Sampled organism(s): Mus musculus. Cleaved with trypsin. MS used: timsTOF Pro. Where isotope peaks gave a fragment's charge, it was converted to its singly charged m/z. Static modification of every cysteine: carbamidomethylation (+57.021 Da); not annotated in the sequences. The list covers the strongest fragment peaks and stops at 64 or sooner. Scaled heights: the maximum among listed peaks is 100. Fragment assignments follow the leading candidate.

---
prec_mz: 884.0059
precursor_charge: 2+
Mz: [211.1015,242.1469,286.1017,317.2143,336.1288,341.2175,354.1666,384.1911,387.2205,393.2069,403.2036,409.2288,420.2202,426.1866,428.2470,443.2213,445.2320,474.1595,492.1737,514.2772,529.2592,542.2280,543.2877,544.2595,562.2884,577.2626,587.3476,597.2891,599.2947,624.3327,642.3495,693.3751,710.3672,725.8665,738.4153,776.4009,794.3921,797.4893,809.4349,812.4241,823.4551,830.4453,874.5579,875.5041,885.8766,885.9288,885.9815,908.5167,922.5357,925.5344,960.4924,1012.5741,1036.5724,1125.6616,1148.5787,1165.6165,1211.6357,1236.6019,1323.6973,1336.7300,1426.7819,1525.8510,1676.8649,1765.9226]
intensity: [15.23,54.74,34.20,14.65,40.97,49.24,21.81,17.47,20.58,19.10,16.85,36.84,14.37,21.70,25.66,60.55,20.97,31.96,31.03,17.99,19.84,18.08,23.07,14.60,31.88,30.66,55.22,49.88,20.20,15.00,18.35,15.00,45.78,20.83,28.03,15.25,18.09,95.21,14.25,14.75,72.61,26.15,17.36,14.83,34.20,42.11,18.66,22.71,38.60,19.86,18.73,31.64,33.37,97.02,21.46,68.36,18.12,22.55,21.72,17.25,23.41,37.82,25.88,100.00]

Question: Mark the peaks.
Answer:
242.1469	b2
317.2143	y3
341.2175	b3
428.2470	b4
543.2877	b5
587.3476	y6
624.3327	b6-H2O
642.3495	b6
738.4153	b7-NH3
797.4893	y8
875.5041	precursor-NH3 2+
908.5167	y9-NH3
925.5344	y9
1012.5741	y10
1125.6616	y11
1426.7819	y14
1525.8510	y15

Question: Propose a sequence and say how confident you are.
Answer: LQVSN[+0.9840]VLSQPLAQAAVK (firm)

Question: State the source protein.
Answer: Dolichyl-diphosphooligosaccharide--protein glycosyltransferase subunit 2 (Rpn2, Q9DBG6), residues 290 to 306.

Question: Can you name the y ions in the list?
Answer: y3, y6, y8, y9, y10, y11, y14 and y15.

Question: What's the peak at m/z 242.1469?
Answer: m/z 242.1469 is assigned as b2, that is, the first 2 residues (LQ), charge 1+.

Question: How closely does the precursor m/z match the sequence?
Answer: Theory gives m/z 884.0042; the error is then +2.0 ppm.